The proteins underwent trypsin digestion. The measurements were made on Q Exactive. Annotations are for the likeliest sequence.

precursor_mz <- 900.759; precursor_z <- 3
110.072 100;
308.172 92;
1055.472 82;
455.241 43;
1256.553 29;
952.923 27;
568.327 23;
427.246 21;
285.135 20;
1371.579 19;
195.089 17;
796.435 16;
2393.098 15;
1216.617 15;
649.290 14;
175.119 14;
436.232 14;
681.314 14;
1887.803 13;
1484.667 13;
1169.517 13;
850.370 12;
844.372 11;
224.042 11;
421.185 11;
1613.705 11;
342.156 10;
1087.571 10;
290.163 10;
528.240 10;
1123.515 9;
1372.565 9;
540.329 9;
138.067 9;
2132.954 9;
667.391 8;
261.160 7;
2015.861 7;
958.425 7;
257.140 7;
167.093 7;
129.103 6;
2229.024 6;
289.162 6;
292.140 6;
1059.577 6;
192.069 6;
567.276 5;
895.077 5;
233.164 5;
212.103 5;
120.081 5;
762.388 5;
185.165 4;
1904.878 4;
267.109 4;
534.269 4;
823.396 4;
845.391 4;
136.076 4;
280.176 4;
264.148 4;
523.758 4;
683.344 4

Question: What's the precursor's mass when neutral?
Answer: Applying (m/z − 1.00728) × 3 yields 2699.255 Da.

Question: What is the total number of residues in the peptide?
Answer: Length: 23 residues.

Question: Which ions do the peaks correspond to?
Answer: y1+ +R (175.12), y2+ +N (289.16), y3+ +F (436.23), y4+ +M (567.28), y5+ +N (681.31), y6+ +Y (844.37), y7+ +N (958.43), y8+ +P (1055.47), y8++ (528.24), y9+ +N (1169.52), y10+ +S (1256.55), y11+ +D (1371.58), y12+ +L (1484.67), y13+ +E (1613.71), y16++ +PGH (952.92), y18+ +VE (2132.95), y19++ +I (1123.52), y20+ +F (2393.10), b3+ +IGH (308.17), b4+ +F (455.24), b5+ +I (568.33), b6+ +V (667.39), b7+ +E (796.44), b10+ +PGH (1087.57), b11+ +E (1216.62), b15++ (823.40), y16-NH3+ (1887.80), y17-H2O+ (2015.86), y19-NH3+ (2229.02), b3-H2O+ (290.16), a3+ (280.18), a4+ (427.25), a5+ (540.33), a10+ (1059.58), precursor-NH3+++ (895.08), int GH-CO (167.09), int GH (195.09), int NP (212.10), int FI-CO (233.16), int HF-CO (257.14), int FI (261.16), int HE (267.11), int HF (285.14), int PGH (292.14), int GHF (342.16), int EPGH (421.19), int PGHEL (534.27), int PGHELD (649.29), immonium H (110.07), immonium F (120.08), immonium Y (136.08)

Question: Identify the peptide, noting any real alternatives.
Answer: IGHFIVEPGHELDSNPNYNMFNR (prob. 99%)

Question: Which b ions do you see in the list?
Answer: b3, b4, b5, b6, b7, b10, b11 and b15.